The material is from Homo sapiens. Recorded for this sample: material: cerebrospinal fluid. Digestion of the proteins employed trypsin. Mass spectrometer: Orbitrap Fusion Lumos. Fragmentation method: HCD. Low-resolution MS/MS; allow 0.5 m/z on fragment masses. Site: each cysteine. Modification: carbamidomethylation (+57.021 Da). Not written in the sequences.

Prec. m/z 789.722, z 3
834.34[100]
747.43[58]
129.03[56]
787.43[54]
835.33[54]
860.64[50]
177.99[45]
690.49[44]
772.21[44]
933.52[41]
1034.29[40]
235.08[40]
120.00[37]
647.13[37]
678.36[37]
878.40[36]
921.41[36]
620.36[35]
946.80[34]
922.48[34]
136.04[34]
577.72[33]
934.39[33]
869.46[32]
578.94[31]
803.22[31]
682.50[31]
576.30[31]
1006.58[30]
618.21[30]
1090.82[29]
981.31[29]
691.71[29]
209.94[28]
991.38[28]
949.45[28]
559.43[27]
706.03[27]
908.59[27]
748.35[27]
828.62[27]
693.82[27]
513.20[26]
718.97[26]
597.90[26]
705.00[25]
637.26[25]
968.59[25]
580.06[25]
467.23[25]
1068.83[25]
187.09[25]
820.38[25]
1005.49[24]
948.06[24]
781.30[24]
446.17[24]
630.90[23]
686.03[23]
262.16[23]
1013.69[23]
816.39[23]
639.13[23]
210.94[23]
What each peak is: 834.34: y8, 747.43: y7, 835.33: y8 13C, 690.49: y6, 933.52: y9, 235.08: b2, 120.00: Imm-F, 647.13: b12 2+, 576.30: b5, 559.43: y5, 748.35: y7 13C, 467.23: y9 2+, 1005.49: b9, 446.17: y4, 262.16: y2, 816.39: y8-H2O
Best hit: SFLEVNEEGSEAAAVSGMIAISR [99%]
Chemical formula: C100H163N27O37S | Monoisotopic mass: 2366.1424 Da | Bond coverage: 11 of 22 | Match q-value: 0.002 | Protein: Neuroserpin (SERPINI1, Q99574) | Organism: Homo sapiens